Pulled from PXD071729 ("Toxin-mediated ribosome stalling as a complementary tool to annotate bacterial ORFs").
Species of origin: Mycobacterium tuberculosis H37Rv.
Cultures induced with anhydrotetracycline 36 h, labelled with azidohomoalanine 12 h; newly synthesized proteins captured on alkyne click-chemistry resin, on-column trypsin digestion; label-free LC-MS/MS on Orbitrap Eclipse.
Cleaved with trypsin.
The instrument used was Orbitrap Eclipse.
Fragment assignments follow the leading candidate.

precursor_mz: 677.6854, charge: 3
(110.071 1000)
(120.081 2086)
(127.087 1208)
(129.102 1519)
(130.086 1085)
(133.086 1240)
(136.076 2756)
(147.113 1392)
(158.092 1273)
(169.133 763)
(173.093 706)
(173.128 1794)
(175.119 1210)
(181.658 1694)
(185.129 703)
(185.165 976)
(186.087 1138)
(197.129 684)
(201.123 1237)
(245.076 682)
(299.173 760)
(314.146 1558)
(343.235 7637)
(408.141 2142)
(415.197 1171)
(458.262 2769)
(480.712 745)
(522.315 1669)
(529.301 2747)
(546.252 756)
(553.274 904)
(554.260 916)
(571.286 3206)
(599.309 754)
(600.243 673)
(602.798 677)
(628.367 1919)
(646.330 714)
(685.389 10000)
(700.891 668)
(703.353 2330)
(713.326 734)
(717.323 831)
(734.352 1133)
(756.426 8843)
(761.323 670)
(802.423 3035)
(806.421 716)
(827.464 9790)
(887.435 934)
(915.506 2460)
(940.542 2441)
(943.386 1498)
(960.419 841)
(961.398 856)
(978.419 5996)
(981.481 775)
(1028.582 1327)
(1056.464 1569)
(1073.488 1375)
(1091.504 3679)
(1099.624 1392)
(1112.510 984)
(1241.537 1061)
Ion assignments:
129.102	y1-H2O
130.086	y1-NH3
136.076	Imm-Y
147.113	y1
158.092	a2
169.133	int PV-CO
185.129	int LA
186.087	b2
197.129	int PV
245.076	int ED
299.173	int AAGV
314.146	b3
343.235	y3
408.141	int YED
415.197	b4
458.262	y4
529.301	y5
553.274	b6-H2O
554.260	b6-NH3
571.286	b6
628.367	y6
685.389	y7
717.323	b7-NH3
734.352	b7
756.426	y8
827.464	y9
940.542	y10
961.398	b9-NH3
978.419	b9
1073.488	b10-H2O
1091.504	b10
Shortlist:
* NAQTGVYEDLLAAGVADPVK (0.99)
Calculated mass: 2030.0320 Da
Explained intensity: 67%
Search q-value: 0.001
Protein: Chaperonin GroEL 2 (groEL2, P9WPE7)
Taxon: Mycobacterium tuberculosis
Peptide ends: one end was not made by the enzyme
Order taken from the database: N1-A2, G5-V6, E8-D9, P18-V19